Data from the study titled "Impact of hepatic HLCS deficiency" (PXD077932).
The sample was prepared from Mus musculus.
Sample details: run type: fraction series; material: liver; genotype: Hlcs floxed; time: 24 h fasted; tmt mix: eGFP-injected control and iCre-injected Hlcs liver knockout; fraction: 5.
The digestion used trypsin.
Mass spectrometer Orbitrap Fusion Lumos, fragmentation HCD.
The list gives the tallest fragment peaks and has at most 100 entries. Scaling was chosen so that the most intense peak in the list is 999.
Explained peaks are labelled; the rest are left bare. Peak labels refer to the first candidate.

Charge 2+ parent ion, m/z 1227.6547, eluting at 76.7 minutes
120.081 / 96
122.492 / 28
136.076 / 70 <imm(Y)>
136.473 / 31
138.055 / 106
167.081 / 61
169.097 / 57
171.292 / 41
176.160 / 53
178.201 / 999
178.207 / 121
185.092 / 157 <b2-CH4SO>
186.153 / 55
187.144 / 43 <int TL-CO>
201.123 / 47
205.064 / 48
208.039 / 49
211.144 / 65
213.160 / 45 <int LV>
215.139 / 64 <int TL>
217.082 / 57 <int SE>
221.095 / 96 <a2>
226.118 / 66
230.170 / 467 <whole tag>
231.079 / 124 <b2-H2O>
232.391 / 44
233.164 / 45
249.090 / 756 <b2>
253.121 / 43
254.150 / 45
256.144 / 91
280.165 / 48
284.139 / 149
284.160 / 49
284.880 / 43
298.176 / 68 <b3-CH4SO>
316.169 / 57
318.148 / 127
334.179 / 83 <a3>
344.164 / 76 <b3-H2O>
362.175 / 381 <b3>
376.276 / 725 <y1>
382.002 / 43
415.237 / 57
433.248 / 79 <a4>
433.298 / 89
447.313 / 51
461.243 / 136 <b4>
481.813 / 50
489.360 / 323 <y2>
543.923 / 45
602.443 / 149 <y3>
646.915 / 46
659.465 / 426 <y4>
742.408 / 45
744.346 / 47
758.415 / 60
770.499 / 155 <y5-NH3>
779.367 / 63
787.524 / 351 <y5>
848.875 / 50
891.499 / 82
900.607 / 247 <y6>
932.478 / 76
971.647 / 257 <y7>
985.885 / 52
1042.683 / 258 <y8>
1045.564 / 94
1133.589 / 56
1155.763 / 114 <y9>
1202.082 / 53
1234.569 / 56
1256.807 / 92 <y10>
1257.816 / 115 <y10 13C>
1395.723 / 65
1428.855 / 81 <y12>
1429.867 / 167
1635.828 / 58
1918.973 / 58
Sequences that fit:
#1 M(ox)TLVASEDYGDTLAAIQGLLK(tmt)	very high, 99%
Modified residues: oxidation on M1 and a TMT 6/10/11-plex tag on K21; Chemical formula: C105[13C]4H181N24[15N]O36S; Calculated mass: 2453.2926 Da; Error: +0.9 ppm; Intensity explained: 59%; Source protein: Spectrin alpha chain, non-erythrocytic 1 (Sptan1, P16546); Organism: Mus musculus